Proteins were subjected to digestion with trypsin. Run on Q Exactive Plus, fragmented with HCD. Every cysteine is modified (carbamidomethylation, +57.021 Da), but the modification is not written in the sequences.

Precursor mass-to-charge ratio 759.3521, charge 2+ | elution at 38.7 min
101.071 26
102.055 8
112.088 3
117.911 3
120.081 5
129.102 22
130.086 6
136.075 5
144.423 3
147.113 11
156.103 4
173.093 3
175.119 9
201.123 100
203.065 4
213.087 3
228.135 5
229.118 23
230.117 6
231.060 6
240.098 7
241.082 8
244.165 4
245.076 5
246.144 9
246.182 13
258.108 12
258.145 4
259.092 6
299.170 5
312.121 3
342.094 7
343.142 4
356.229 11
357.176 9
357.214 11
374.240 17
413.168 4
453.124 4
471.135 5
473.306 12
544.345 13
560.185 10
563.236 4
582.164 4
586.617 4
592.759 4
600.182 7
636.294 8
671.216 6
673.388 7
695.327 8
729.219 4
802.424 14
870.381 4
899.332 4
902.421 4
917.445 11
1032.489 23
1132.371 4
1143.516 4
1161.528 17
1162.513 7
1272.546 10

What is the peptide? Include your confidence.
DIQEN[Deamidated]DEEAVQVK
Reliability: high
Lower-ranked matches: none found

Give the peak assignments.
201.12 a2
101.07 Q immonium
229.12 b2
1032.49 y9
129.10 y1-H2O
374.24 y3
1161.53 y10
802.42 y7
246.18 y2
544.35 y5
258.11 internal-QE
473.31 y4
356.23 y3-H2O
357.21 y3-NH3
917.45 y8
147.11 y1
357.18 b3
102.06 E immonium
636.29 y11-H2O++
241.08 internal-EE-H2O
673.39 y6
240.10 internal-QE-H2O
231.06 internal-N[Deamidated]D
259.09 internal-EE
130.09 y1-NH3
299.17 internal-AVQ
245.08 internal-EN[Deamidated]
228.14 internal-VQ
1143.52 y10-H2O
203.07 internal-N[Deamidated]D-CO

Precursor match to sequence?
Calc. m/z 759.3519, error +0.2 ppm.

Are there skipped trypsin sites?
None present.